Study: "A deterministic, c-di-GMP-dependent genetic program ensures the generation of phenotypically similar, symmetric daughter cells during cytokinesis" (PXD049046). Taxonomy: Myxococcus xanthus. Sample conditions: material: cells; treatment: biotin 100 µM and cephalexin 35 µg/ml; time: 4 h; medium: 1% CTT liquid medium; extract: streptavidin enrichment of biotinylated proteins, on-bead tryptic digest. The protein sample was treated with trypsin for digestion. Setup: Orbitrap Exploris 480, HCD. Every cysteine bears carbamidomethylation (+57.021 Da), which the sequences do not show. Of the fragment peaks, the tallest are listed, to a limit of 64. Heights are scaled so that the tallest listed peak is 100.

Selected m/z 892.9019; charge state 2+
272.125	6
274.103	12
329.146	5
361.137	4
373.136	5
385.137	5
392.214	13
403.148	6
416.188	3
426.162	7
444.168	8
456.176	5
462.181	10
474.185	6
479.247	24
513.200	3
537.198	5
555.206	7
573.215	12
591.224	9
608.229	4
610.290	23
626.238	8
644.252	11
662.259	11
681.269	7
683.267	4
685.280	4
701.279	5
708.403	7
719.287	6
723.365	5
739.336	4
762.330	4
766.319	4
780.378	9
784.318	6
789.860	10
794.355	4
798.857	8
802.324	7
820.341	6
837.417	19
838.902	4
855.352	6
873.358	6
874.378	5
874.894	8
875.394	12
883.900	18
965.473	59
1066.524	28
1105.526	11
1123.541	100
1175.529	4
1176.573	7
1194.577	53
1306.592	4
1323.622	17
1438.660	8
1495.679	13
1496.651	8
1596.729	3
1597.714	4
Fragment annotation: 1123.541 y13, 965.473 y11, 1194.577 y14, 1066.524 y12, 479.247 y5, 610.290 y6, 837.417 y9, 883.900 prec-H2O^2+, 1323.622 y15, 392.214 y4, 1495.679 y17, 274.103 int TGD, 573.215 b6-H2O, 1105.526 y13-H2O, 644.252 b7-H2O, 662.259 b7, 789.860 y18-H2O^2+, 462.181 b5, 591.224 b6, 780.378 y8, 444.168 b5-H2O, 798.857 y18^2+, 1438.660 y16, 1176.573 y14-H2O, 802.324 b9-H2O, 272.125 b3-H2O, 873.358 b10-H2O, 403.148 int TGDE, 719.287 b8, 820.341 b9, 701.279 b8-H2O, 329.146 b4-H2O, 723.365 y7, 373.136 int GDEA, 361.137 int STGD, 1306.592 y15-NH3, 739.336 y17-H2O^2+, 1175.529 b14, 1596.729 y18
Matches:
- TSTGDEAGTAGGGIMSGSTK, very high
Mods: none
Chemical formula: C69H117N21O32S
Calculated monoisotopic mass: 1783.7894 Da
Species: Myxococcus xanthus
Residues the ladder does not order: T1-S2, A10-G11, G17-K20